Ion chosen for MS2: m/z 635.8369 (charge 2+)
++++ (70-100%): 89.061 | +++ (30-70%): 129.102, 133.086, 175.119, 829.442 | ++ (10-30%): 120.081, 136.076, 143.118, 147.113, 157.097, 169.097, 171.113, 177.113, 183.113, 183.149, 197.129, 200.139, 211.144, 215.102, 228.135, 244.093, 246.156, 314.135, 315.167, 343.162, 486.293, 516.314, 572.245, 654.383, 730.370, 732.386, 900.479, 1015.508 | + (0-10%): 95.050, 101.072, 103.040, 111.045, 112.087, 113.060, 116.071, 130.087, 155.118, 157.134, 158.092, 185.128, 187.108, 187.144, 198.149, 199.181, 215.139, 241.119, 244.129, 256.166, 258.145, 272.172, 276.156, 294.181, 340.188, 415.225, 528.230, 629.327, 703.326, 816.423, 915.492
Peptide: GVVDAPTDVLER - 99%
PTMs: none
Chemical formula: C54H91N15O20
Bonds covered: 7 of 11
Protein: DNA polymerase III subunit gamma/tau (dnaX, I7GFL4)
Location: 309-320
Observed mass: 1269.659 Da
Peak labels: 175.119 [y1], 516.314 [y4], 732.386 [y6], 829.442 [y7], 415.225 [y7²⁺], 900.479 [y8], 1015.508 [y9], 157.097 [b2], 256.166 [b3], 158.092 [y1-NH3], 129.102 [a2], 314.135 [int. PTD], 112.087 [R-NH3 immonium]

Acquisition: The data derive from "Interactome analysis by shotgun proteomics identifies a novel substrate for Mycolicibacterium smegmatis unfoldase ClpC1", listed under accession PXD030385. This sample is of Mycolicibacterium smegmatis MC2 155 origin. Recorded for this sample: strain: MC2155; treatment: anti-FLAG co-immunoprecipitation. Proteins were proteolysed with trypsin. Instrument = Q Exactive.